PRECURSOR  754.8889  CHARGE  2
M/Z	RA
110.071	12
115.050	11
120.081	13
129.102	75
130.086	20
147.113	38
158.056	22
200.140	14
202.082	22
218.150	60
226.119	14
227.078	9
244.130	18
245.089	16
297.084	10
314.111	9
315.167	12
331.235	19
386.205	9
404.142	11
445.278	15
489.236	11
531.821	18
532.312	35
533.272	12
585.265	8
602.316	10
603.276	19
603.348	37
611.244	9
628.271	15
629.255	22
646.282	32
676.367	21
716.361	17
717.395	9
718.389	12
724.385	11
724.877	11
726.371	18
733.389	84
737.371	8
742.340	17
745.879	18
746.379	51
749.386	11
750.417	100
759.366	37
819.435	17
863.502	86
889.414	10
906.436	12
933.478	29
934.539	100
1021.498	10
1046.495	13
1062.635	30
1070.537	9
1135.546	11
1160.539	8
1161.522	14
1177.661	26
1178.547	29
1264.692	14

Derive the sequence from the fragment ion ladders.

With a charge of 2+, the precursor at m/z 754.8889 amounts to 1507.763 Da as a neutral molecule.

Stepping through the y ions from the C-terminus, beginning from water plus a proton (19.018):
y1 147.113: +128.095 = K
y2 218.150: +71.037 = A
y3 331.235: +113.085 = L/I
y4 445.278: +114.043 = N
y5 532.312: +87.034 = S
y6 603.348: +71.036 = A
y7 750.417: +147.069 = F
y8 863.502: +113.085 = L/I
y9 934.539: +71.037 = A
y10 1062.635: +128.096 = K
y11 1177.661: +115.026 = D
y12 1264.692: +87.031 = S
Gap between the last y ion and the whole peptide (MH+): 244.08 = a gap, perhaps D + E, or M(+15.99) + P

From these steps alone: (244.08 Da)SDKALFASNLAK. L = Leu or Ile.

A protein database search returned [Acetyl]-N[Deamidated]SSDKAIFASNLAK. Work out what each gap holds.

Gap 244.08 -> [Acetyl]-N[Deamidated]S (244.070)
The peptide's calculated mass is 1507.752 Da.

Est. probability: 90%
Explained peaks: 147.113 is y1, 218.150 is y2, 331.235 is y3, 445.278 is y4, 532.312 is y5, 603.348 is y6, 750.417 is y7, 863.502 is y8, 934.539 is y9, 1062.635 is y10, 531.821 is y10^2, 1177.661 is y11, 1264.692 is y12, 676.367 is y13^2, 489.236 is b9^2, 1178.547 is b11, 129.102 is y1-18, 130.086 is y1-17, 200.140 is y2-18, 733.389 is y7-17, 745.879 is p-18^2, 746.379 is p-17^2, 202.082 is SN internal, 244.130 is DK internal, 315.167 is DKA internal, 386.205 is ASNL internal, 120.081 is Imm-F